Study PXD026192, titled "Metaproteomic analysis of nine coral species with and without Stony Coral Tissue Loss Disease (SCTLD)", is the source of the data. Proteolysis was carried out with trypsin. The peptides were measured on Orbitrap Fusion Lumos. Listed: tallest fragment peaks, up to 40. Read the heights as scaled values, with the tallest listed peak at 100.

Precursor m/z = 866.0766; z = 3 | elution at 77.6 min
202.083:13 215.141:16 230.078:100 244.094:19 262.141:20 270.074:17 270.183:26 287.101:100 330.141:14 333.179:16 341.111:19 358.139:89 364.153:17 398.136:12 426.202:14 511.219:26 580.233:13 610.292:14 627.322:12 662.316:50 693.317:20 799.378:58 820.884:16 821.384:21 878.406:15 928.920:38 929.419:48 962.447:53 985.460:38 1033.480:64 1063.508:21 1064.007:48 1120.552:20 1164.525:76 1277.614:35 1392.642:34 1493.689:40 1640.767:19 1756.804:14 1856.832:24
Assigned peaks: 262.141 [y(2)], 333.179 [y(3)], 662.316 [y(7)], 799.378 [y(8)], 962.447 [y(9)], 1033.480 [y(10)], 1164.525 [y(11)], 1277.614 [y(12)], 1392.642 [y(13)], 1493.689 [y(14)], 1640.767 [y(15)], 820.884 [y(15)(2+)], 878.406 [y(16)(2+)], 1856.832 [y(17)], 928.920 [y(17)(2+)], 985.460 [y(18)(2+)], 1063.508 [y(20)(2+)], 230.078 [b(2)], 287.101 [b(3)], 358.139 [b(4)], 627.322 [b(7)], 270.074 [b(3)-17], 341.111 [b(4)-17], 511.219 [b(6)-17], 610.292 [b(7)-17], 202.083 [a(2)], 215.141 [IT internal], 244.094 [DGA internal], 270.183 [LGV internal], 364.153 [TDF internal], 821.384 [y(15)(2+) M+1], 929.419 [y(17)(2+) M+1], 1064.007 [y(20)(2+) M+1]
Likeliest peptide: NDGALGVITDFTDIMAYHGNSAADK - 0.99
Formula: C111H170N30O40S
Calculated monoisotopic mass: 2595.1911 Da
Residues whose order the peaks leave open: N1-D2, G6-V7, G19-A22, D24-K25